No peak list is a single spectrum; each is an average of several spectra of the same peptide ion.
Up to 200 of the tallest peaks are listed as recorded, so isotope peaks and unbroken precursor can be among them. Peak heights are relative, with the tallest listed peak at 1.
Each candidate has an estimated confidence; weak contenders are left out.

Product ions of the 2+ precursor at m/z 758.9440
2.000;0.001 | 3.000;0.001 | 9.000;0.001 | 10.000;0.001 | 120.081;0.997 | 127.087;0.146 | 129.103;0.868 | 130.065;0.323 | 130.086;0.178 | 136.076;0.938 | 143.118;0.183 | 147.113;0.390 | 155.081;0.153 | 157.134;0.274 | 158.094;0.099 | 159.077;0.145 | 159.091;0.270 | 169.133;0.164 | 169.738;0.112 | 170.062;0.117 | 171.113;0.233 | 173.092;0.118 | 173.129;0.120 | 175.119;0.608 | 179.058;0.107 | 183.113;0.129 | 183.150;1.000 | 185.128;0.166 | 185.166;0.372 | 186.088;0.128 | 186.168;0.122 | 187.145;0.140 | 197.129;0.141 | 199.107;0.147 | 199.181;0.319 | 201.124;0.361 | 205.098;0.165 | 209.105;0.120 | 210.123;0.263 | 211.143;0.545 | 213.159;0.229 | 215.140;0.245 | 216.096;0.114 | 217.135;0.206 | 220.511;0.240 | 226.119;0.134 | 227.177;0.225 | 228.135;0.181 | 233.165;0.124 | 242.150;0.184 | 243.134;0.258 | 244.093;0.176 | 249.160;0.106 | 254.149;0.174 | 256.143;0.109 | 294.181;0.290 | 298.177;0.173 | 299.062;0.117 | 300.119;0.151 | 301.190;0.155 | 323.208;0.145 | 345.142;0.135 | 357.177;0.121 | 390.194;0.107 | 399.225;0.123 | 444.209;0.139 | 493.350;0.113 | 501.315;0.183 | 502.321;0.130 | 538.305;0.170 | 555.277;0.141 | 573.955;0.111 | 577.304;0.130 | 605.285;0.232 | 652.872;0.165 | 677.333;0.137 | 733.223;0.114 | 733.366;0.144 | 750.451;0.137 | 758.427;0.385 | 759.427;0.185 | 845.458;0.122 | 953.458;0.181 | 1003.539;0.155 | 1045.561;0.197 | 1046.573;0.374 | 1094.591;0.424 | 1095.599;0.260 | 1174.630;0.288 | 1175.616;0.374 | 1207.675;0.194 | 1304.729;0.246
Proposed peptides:
1. IVPLSEQVIMLFK (99%)
Bonds covered: 7 of 12
Order not shown by the fragments: I1-V2, S5-Q7, V8-I9, M10-L11
Peaks accounted for:
* 147.113 = y(1)
* 294.181 = y(2)
* 538.305 = y(4)
* 750.451 = y(6)
* 1094.591 = y(9)
* 1207.675 = y(10)
* 1304.729 = y(11)
* 652.872 = y(11) 2+
* 213.159 = b(2)
* 129.103 = y(1)-H2O
* 130.086 = y(1)-NH3
* 185.166 = a(2)
* 120.081 = immonium F
* 186.168 = a(2) 13C
* 1095.599 = y(9) 13C

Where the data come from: The sample is from Escherichia coli. Peptides were fragmented with HCD.